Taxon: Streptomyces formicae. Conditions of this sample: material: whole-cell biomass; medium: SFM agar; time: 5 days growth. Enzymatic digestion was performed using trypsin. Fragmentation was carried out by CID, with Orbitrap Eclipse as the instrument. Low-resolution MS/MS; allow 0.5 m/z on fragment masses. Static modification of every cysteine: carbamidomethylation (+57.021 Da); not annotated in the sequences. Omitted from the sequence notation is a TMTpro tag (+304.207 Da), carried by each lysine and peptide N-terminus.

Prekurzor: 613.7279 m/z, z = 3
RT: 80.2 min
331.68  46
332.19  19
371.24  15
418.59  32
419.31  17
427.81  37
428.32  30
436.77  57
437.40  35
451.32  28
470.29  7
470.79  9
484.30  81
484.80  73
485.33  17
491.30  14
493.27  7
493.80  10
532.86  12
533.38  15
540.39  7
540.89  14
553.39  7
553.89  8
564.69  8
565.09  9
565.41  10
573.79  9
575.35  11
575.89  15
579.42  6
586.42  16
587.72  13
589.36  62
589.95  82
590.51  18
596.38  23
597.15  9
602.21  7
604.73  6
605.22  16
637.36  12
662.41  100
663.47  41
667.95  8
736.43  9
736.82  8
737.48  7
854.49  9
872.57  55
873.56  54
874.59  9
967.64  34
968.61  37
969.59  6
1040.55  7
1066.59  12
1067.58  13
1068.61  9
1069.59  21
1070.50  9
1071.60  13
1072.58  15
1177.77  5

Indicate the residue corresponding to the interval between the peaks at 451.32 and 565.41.
They sit 114.09 apart, and that matches asparagine (N) (residue mass 114.04).

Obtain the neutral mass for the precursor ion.
Multiplying (m/z − 1.00728) by 3 gives a neutral mass of 1838.162 Da.

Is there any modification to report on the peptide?
Modifications to report: none.

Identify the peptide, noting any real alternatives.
{"IVHSLLPLPNK": "99%"}

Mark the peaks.
451.32 -> y1 +K, 565.41 -> y2 +N, 662.41 -> y3 +P, 331.68 -> y3(2+), 872.57 -> y5 +PL, 436.77 -> y5(2+), 493.80 -> y6(2+) +L, 371.24 -> b4(2+), 854.49 -> b5 +L, 427.81 -> b5(2+), 967.64 -> b6 +L, 484.30 -> b6(2+), 532.86 -> b7(2+) +P, 1177.77 -> b8 +L, 589.36 -> b8(2+), 663.47 -> y3 M+1

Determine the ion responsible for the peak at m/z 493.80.
The m/z 493.80 peak is y6(2+), meaning the last 6 residues (LPLPNK), charge 2+.

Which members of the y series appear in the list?
y1, y2, y3, y5 and y6.

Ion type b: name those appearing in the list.
b4, b5, b6, b7 and b8.

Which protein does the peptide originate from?
Glycerol uptake facilitator protein (KY5_1462, A0A291Q3Y9), residues 222 to 232.